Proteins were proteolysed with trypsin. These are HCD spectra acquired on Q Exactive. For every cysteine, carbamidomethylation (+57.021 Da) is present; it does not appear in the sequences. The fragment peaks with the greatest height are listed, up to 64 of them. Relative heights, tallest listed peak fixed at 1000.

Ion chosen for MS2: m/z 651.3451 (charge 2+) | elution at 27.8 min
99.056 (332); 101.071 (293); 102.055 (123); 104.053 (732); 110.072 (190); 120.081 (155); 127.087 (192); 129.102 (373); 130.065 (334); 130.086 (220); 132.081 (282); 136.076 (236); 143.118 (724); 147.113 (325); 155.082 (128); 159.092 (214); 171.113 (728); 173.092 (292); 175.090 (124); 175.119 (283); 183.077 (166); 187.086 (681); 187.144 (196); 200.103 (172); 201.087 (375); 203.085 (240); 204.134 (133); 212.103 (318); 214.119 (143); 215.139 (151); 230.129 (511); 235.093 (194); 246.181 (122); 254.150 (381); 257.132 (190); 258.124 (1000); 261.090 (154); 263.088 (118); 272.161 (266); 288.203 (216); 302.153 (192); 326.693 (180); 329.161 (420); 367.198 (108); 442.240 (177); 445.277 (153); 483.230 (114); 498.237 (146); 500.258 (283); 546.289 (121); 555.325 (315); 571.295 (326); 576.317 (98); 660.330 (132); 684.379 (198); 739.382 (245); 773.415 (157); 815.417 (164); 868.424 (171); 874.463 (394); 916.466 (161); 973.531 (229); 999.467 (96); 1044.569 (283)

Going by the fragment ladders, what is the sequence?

The uncharged mass of the precursor at m/z 651.3451 (2+) is 1300.676 Da.

In the y series, reading runs from the C-terminus and begins at water plus a proton (19.018):
y1 175.119: +156.101 = R
y2 288.203: +113.084 = L/I
y4 546.289: +258.086 = tentatively E + E
y5 660.330: +114.041 = N
y6 773.415: +113.085 = L/I
y7 874.463: +101.048 = T
y8 973.531: +99.068 = V
y9 1044.569: +71.038 = A
Remainder from the last y ion to MH+: 257.11 = a mass that would fit A + W, or E + Q

The b ladder begins at 1.007 (a proton) and is read from the N-terminus:
b2 258.124: +257.117 = a mass that would fit A + W, or E + Q
b3 329.161: +71.037 = A

These singly charged ions give only part of the sequence: (257.117 Da)AVTLN(258.086 Da)LR. L = Leu or Ile.

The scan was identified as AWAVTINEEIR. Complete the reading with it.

The gap of 257.117 is AW, calculated 257.116.
The gap of 258.086 is EE, calculated 258.085.
Its calculated mass is 1300.678 Da, and the precursor gives 1300.676.

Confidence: firm, 99%
Peak annotations: 258.124 is b2; 230.129 is a2; 329.161 is b3; 874.463 is y7; 254.150 is internal-AVT-H2O; 175.119 is y1; 1044.569 is y9; 272.161 is internal-AVT; 739.382 is b7-NH3; 973.531 is y8; 288.203 is y2; 159.092 is W immonium; 868.424 is b8-NH3; 773.415 is y6; 660.330 is y5; 102.055 is E immonium; 546.289 is y4
Likely co-fragmented peptide: VAMMEYMAQVK/2 at m/z 650.81, with 147.113 is y1; 171.113 is b2; 246.181 is y2; 302.153 is b3; 445.277 is y4; 576.317 is y5; 999.467 is y8